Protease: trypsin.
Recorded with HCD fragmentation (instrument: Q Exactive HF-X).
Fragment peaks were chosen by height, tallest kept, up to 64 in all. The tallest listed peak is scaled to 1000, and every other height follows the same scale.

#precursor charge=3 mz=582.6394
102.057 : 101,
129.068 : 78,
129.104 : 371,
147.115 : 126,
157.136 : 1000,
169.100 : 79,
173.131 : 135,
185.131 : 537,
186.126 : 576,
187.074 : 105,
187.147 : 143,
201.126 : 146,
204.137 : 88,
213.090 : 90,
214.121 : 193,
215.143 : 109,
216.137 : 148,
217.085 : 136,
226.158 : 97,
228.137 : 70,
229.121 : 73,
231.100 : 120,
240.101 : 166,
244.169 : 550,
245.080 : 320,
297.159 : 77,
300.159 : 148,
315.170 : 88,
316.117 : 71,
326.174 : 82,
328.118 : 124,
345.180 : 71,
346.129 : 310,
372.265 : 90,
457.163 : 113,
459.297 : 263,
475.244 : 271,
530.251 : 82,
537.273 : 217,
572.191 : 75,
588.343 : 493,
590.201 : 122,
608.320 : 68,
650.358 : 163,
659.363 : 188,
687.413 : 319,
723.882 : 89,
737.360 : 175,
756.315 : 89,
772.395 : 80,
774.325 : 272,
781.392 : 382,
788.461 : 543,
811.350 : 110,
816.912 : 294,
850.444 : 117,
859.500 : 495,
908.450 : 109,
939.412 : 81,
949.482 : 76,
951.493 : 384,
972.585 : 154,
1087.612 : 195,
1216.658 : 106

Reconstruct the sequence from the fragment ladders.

The uncharged mass of the precursor at m/z 582.6394 (3+) is 1744.896 Da.

y series read C-terminus first; origin at water plus a proton (19.018):
y1 147.115: +128.097 = K
y2 244.169: +97.054 = P
y3 372.265: +128.096 = K
y4 459.297: +87.032 = S
y5 588.343: +129.046 = E
y6 687.413: +99.070 = V
y7 788.461: +101.048 = T
y8 859.500: +71.039 = A
y9 972.585: +113.085 = L/I
y10 1087.612: +115.027 = D
y11 1216.658: +129.046 = E
Beyond the last y ion, up to the whole peptide (MH+): 529.25 = an unresolved gap

The b ladder begins at 1.007 (a proton) and is read from the N-terminus:
b2 185.131: +184.124 = a mass that would fit A + L/I
b3 300.159: +115.028 = D
b5 530.251: +230.092 = a mass that would fit E + T, or M + V
b7 774.325: +244.074 = a mass that would fit D + E, or M(+15.99) + P

Reading, N- to C-terminus: <gap 184.124>D<gap 230.092>EDLATVESKPK (unresolved stretches are given as masses). Any L could be I.

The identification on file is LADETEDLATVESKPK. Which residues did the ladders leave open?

LA weighs 184.121, for the gap of 184.124.
ET weighs 230.090, for the gap of 230.092.
Peptide mass: 1744.873 Da (calculated).

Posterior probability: 0.99
Labelled peaks:
  102.057 imm. E
  129.104 y(1)-H2O
  147.115 y(1)
  157.136 a(2)
  173.131 internal-TV-CO
  185.131 b(2)
  187.074 internal-AD
  201.126 internal-TV
  213.090 internal-ET-H2O
  216.137 internal-SK
  217.085 internal-ES
  226.158 y(2)-H2O
  229.121 internal-DL
  231.100 internal-ET
  244.169 y(2)
  245.080 internal-DE
  300.159 b(3)
  316.117 internal-ADE
  328.118 internal-DET-H2O
  345.180 internal-ESK
  346.129 internal-DET
  372.265 y(3)
  459.297 y(4)
  530.251 b(5)
  588.343 y(5)
  650.358 y(12)-H2O^2
  659.363 y(12)^2
  687.413 y(6)
  723.882 y(13)^2
  756.315 b(7)-H2O
  772.395 y(14)-H2O^2
  774.325 b(7)
  781.392 y(14)^2
  788.461 y(7)
  816.912 y(15)^2
  859.500 y(8)
  972.585 y(9)
  1087.612 y(10)
  1216.658 y(11)
Further peaks fit a co-eluting peptide: NVTIETSAMAK/2 at m/z 582.81, with b(2) 214.121, b(3) 315.170, y(7) 737.360, y(8) 850.444, y(9) 951.493